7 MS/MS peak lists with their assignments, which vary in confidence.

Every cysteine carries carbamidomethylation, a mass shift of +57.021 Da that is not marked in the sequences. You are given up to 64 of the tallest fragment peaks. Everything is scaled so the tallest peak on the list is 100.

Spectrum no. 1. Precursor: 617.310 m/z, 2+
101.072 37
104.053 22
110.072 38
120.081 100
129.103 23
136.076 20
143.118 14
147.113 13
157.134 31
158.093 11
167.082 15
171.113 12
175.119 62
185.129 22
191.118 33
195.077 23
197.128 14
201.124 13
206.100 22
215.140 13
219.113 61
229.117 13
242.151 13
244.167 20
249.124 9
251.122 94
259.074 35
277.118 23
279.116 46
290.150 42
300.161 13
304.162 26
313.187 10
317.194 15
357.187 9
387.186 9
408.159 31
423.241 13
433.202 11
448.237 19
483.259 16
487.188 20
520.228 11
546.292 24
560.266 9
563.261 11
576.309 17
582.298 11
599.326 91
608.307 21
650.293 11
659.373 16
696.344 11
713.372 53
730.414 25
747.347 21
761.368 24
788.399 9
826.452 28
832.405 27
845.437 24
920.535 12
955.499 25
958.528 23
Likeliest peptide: QM[Oxidation]LDAIIEER, probability 0.85; else MFEINPVNNR, probability 0.05
Modifications: oxidation on M2
Intensity explained: 26%
Fragment assignments for the first candidate:
101.072 37 a1
104.053 22 M immonium
110.072 38 ?
120.081 100 ?
129.103 23 ?
136.076 20 ?
143.118 14 ?
147.113 13 ?
157.134 31 ?
158.093 11 y1-NH3
167.082 15 ?
171.113 12 ?
175.119 62 y1
185.129 22 ?
191.118 33 ?
195.077 23 ?
197.128 14 ?
201.124 13 ?
206.100 22 ?
215.140 13 ?
219.113 61 ?
229.117 13 ?
242.151 13 ?
244.167 20 ?
249.124 9 ?
251.122 94 ?
259.074 35 b2-NH3
277.118 23 ?
279.116 46 ?
290.150 42 ?
300.161 13 ?
304.162 26 y2
313.187 10 ?
317.194 15 ?
357.187 9 ?
387.186 9 ?
408.159 31 ?
423.241 13 ?
433.202 11 y3
448.237 19 ?
483.259 16 ?
487.188 20 b4-NH3
520.228 11 ?
546.292 24 y4
560.266 9 ?
563.261 11 ?
576.309 17 ?
582.298 11 ?
599.326 91 ?
608.307 21 p-H2O 2+
650.293 11 ?
659.373 16 y5
696.344 11 ?
713.372 53 y6-NH3
730.414 25 y6
747.347 21 ?
761.368 24 ?
788.399 9 ?
826.452 28 ?
832.405 27 ?
845.437 24 y7
920.535 12 ?
955.499 25 ?
958.528 23 y8

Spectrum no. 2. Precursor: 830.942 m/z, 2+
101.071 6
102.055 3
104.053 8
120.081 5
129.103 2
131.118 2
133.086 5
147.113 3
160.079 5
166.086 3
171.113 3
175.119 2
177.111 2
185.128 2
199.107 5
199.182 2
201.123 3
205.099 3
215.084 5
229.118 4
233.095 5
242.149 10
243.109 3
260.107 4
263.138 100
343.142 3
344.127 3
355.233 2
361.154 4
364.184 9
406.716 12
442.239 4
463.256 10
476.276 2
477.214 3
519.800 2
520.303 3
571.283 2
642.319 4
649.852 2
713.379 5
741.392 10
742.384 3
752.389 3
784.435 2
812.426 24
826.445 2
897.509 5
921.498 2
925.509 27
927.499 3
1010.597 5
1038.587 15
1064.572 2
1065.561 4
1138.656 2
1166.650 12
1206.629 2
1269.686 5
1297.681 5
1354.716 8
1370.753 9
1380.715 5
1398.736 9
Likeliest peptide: LRGDEAVALLQMTPF, probability 0.99
Modifications: none
Intensity explained: 78%
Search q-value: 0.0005
Fragment assignments:
101.071 6 Q immonium
102.055 3 E immonium
104.053 8 M immonium
120.081 5 F immonium
129.103 2 ?
131.118 2 ?
133.086 5 ?
147.113 3 ?
160.079 5 ?
166.086 3 y1
171.113 3 internal-AV
175.119 2 ?
177.111 2 ?
185.128 2 internal-AL
199.107 5 internal-TP
199.182 2 ?
201.123 3 ?
205.099 3 internal-MT-CO
215.084 5 internal-MT-H2O
229.118 4 ?
233.095 5 internal-MT
242.149 10 internal-LQ
243.109 3 ?
260.107 4 internal-QM
263.138 100 y2
343.142 3 internal-QMT-H2O
344.127 3 ?
355.233 2 internal-LLQ
361.154 4 internal-QMT
364.184 9 y3
406.716 12 b8 2+
442.239 4 b4
463.256 10 b9 2+
476.276 2 ?
477.214 3 y4-H2O
519.800 2 b10 2+
520.303 3 ?
571.283 2 b5
642.319 4 b6
649.852 2 ?
713.379 5 ?
741.392 10 b7
742.384 3 ?
752.389 3 ?
784.435 2 ?
812.426 24 b8
826.445 2 ?
897.509 5 a9
921.498 2 ?
925.509 27 b9
927.499 3 ?
1010.597 5 a10
1038.587 15 b10
1064.572 2 ?
1065.561 4 ?
1138.656 2 a11
1166.650 12 b11
1206.629 2 ?
1269.686 5 ?
1297.681 5 b12
1354.716 8 ?
1370.753 9 ?
1380.715 5 b13-H2O
1398.736 9 b13

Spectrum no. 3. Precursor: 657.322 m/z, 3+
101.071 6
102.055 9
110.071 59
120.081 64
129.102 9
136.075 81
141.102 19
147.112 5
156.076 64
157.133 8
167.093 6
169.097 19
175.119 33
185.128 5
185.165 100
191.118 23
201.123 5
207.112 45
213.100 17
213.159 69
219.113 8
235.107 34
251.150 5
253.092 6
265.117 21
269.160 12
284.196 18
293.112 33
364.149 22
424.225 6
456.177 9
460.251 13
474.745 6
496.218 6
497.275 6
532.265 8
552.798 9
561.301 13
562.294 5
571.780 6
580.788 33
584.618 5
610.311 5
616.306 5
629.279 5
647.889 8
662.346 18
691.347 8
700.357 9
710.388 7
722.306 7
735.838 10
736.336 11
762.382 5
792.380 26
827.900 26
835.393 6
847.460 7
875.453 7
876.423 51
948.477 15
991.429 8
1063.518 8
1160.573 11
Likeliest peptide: FAPALNVSEEEVTTGLDR and a sodium ion in place of a proton (+21.982 Da), position not fixed by the fragments, probability 0.90
Fragment assignments:
101.071 6 ?
102.055 9 E immonium
110.071 59 ?
120.081 64 F immonium
129.102 9 ?
136.075 81 ?
141.102 19 ?
147.112 5 ?
156.076 64 ?
157.133 8 ?
167.093 6 ?
169.097 19 ?
175.119 33 y1
185.128 5 ?
185.165 100 ?
191.118 23 a2
201.123 5 ?
207.112 45 ?
213.100 17 ?
213.159 69 ?
219.113 8 b2
235.107 34 ?
251.150 5 ?
253.092 6 ?
265.117 21 ?
269.160 12 ?
284.196 18 ?
293.112 33 ?
364.149 22 ?
424.225 6 ?
456.177 9 ?
460.251 13 y4
474.745 6 ?
496.218 6 ?
497.275 6 ?
532.265 8 ?
552.798 9 ?
561.301 13 y5
562.294 5 ?
571.780 6 ?
580.788 33 ?
584.618 5 y16 3+
610.311 5 ?
616.306 5 ?
629.279 5 y11 2+
647.889 8 ?
662.346 18 y6
691.347 8 ?
700.357 9 ?
710.388 7 ?
722.306 7 ?
735.838 10 y13 2+
736.336 11 y13 2+ isotope
762.382 5 ?
792.380 26 y14 2+
827.900 26 y15 2+
835.393 6 ?
847.460 7 ?
875.453 7 ?
876.423 51 y16 2+
948.477 15 ?
991.429 8 ?
1063.518 8 ?
1160.573 11 ?

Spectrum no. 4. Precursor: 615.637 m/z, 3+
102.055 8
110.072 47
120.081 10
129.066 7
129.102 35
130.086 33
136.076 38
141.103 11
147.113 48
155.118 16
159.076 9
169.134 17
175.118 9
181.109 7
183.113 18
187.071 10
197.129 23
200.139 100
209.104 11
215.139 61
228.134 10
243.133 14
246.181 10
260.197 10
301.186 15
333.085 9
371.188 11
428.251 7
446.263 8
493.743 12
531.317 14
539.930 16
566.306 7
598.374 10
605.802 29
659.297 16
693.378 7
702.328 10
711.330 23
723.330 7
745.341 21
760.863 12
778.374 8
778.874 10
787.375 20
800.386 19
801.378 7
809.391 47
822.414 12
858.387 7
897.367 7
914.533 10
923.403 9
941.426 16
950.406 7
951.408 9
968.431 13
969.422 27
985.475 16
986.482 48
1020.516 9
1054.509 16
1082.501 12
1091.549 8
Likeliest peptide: NIPVGSTVHNVEMKPGK, carrying a calcium ion in place of two protons (+37.947 Da) at an undetermined site, probability 0.40; else something else, probability 0.60
Fragment assignments:
102.055 8 ?
110.072 47 H immonium
120.081 10 ?
129.066 7 ?
129.102 35 y1-H2O
130.086 33 y1-NH3
136.076 38 ?
141.103 11 ?
147.113 48 y1
155.118 16 ?
159.076 9 ?
169.134 17 ?
175.118 9 ?
181.109 7 ?
183.113 18 ?
187.071 10 ?
197.129 23 ?
200.139 100 a2
209.104 11 ?
215.139 61 ?
228.134 10 b2
243.133 14 ?
246.181 10 ?
260.197 10 ?
301.186 15 y3
333.085 9 ?
371.188 11 ?
428.251 7 ?
446.263 8 ?
493.743 12 ?
531.317 14 ?
539.930 16 y15 3+
566.306 7 ?
598.374 10 ?
605.802 29 ?
659.297 16 ?
693.378 7 ?
702.328 10 y13-H2O 2+
711.330 23 y13 2+
723.330 7 ?
745.341 21 ?
760.863 12 y14 2+
778.374 8 ?
778.874 10 ?
787.375 20 ?
800.386 19 y15-H2O 2+
801.378 7 ?
809.391 47 y15 2+
822.414 12 ?
858.387 7 ?
897.367 7 ?
914.533 10 ?
923.403 9 y8-NH3
941.426 16 ?
950.406 7 ?
951.408 9 ?
968.431 13 ?
969.422 27 ?
985.475 16 ?
986.482 48 ?
1020.516 9 ?
1054.509 16 ?
1082.501 12 ?
1091.549 8 ?

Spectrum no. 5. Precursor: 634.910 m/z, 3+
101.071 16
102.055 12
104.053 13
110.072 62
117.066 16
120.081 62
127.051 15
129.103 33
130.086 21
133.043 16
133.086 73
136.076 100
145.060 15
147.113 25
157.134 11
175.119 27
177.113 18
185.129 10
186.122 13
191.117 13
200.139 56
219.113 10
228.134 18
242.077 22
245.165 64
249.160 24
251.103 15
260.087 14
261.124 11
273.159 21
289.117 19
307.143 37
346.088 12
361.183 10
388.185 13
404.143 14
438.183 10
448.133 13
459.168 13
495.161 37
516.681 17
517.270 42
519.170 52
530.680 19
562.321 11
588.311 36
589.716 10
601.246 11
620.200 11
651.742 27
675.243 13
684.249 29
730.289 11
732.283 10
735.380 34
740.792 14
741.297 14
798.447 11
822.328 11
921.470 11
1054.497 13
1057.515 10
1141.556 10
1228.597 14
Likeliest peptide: GSDYIGDQDAIEYMCK and a calcium ion in place of two protons (+37.947 Da), position not fixed by the fragments, probability 0.90
Fragment assignments:
101.071 16 Q immonium
102.055 12 E immonium
104.053 13 M immonium
110.072 62 ?
117.066 16 a2
120.081 62 ?
127.051 15 b2-H2O
129.103 33 y1-H2O
130.086 21 y1-NH3
133.043 16 C(cam) immonium
133.086 73 ?
136.076 100 Y immonium
145.060 15 b2
147.113 25 y1
157.134 11 ?
175.119 27 ?
177.113 18 ?
185.129 10 ?
186.122 13 ?
191.117 13 ?
200.139 56 ?
219.113 10 ?
228.134 18 ?
242.077 22 b3-H2O
245.165 64 ?
249.160 24 ?
251.103 15 ?
260.087 14 b3
261.124 11 ?
273.159 21 ?
289.117 19 ?
307.143 37 y2
346.088 12 ?
361.183 10 ?
388.185 13 ?
404.143 14 ?
438.183 10 y3
448.133 13 ?
459.168 13 ?
495.161 37 ?
516.681 17 ?
517.270 42 ?
519.170 52 ?
530.680 19 ?
562.321 11 ?
588.311 36 ?
589.716 10 ?
601.246 11 y4
620.200 11 ?
651.742 27 ?
675.243 13 y11-H2O 2+
684.249 29 y11 2+
730.289 11 y5
732.283 10 y12-NH3 2+
735.380 34 ?
740.792 14 y12 2+
741.297 14 y12 2+ isotope
798.447 11 ?
822.328 11 y13 2+
921.470 11 ?
1054.497 13 ?
1057.515 10 ?
1141.556 10 ?
1228.597 14 ?

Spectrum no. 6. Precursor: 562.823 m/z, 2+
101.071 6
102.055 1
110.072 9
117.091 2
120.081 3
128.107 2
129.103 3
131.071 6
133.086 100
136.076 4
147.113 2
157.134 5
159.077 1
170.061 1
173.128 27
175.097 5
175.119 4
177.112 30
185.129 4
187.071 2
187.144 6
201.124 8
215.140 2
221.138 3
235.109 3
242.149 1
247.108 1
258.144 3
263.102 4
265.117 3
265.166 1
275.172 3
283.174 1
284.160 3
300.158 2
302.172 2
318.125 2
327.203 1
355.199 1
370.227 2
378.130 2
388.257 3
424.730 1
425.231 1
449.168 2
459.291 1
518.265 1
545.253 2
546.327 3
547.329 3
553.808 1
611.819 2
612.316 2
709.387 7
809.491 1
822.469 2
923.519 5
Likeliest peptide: TVTLYSALQK via the M+1 peak, probability 0.99
Modifications: none
Intensity explained: 28%
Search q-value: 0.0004
Fragment assignments:
101.071 6 Q immonium
102.055 1 ?
110.072 9 ?
117.091 2 ?
120.081 3 ?
128.107 2 ?
129.103 3 y1-H2O
131.071 6 ?
133.086 100 ?
136.076 4 Y immonium
147.113 2 y1
157.134 5 ?
159.077 1 ?
170.061 1 ?
173.128 27 a2
175.097 5 ?
175.119 4 ?
177.112 30 ?
185.129 4 ?
187.071 2 ?
187.144 6 ?
201.124 8 b2
215.140 2 ?
221.138 3 ?
235.109 3 ?
242.149 1 ?
247.108 1 ?
258.144 3 y2-NH3
263.102 4 ?
265.117 3 ?
265.166 1 ?
275.172 3 y2
283.174 1 ?
284.160 3 b3-H2O
300.158 2 ?
302.172 2 b3
318.125 2 ?
327.203 1 ?
355.199 1 y6 2+
370.227 2 ?
378.130 2 ?
388.257 3 y3
424.730 1 ?
425.231 1 ?
449.168 2 ?
459.291 1 y4
518.265 1 ?
545.253 2 ?
546.327 3 y5
547.329 3 y5 isotope
553.808 1 p-NH3 2+
611.819 2 ?
612.316 2 ?
709.387 7 y6
809.491 1 ?
822.469 2 y7
923.519 5 y8

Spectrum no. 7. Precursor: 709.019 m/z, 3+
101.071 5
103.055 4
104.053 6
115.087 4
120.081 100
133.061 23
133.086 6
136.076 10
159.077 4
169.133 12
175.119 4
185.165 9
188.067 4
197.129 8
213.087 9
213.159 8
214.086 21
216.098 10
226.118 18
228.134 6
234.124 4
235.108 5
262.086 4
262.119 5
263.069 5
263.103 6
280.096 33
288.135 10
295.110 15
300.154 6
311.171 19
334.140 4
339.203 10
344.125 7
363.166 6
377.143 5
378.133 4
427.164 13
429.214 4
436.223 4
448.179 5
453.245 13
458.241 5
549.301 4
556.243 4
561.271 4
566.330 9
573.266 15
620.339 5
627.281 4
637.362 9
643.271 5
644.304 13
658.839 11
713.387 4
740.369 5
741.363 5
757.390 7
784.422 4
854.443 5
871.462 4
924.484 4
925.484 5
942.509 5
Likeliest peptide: GTFPQLNLAPVNFDALFM[Oxidation]N, probability 0.90
Modifications: oxidation on M18
Intensity explained: 62%
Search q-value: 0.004
Fragment assignments:
101.071 5 Q immonium
103.055 4 ?
104.053 6 M immonium
115.087 4 ?
120.081 100 F immonium
133.061 23 y1
133.086 6 ?
136.076 10 ?
159.077 4 b2
169.133 12 ?
175.119 4 ?
185.165 9 ?
188.067 4 ?
197.129 8 ?
213.087 9 ?
213.159 8 ?
214.086 21 ?
216.098 10 y2-CH4SO
226.118 18 ?
228.134 6 ?
234.124 4 ?
235.108 5 ?
262.086 4 y2-H2O
262.119 5 ?
263.069 5 y2-NH3
263.103 6 ?
280.096 33 y2
288.135 10 b3-H2O
295.110 15 ?
300.154 6 internal-DAL
311.171 19 internal-PVN
334.140 4 internal-FDA
339.203 10 internal-PQL
344.125 7 ?
363.166 6 y3-CH4SO
377.143 5 internal-NFD
378.133 4 ?
427.164 13 y3
429.214 4 ?
436.223 4 ?
448.179 5 internal-NFDA
453.245 13 internal-PQLN
458.241 5 internal-PVNF
549.301 4 ?
556.243 4 ?
561.271 4 ?
566.330 9 internal-PQLNL
573.266 15 internal-PVNFD
620.339 5 ?
627.281 4 ?
637.362 9 internal-PQLNLA
643.271 5 ?
644.304 13 internal-PVNFDA
658.839 11 ?
713.387 4 ?
740.369 5 b7-H2O
741.363 5 b7-NH3
757.390 7 ?
784.422 4 ?
854.443 5 b8-NH3
871.462 4 b8
924.484 4 b9-H2O
925.484 5 b9-NH3
942.509 5 b9

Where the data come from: Proteolytic enzyme: trypsin. Spectra were acquired by HCD fragmentation; the instrument was Q Exactive HF.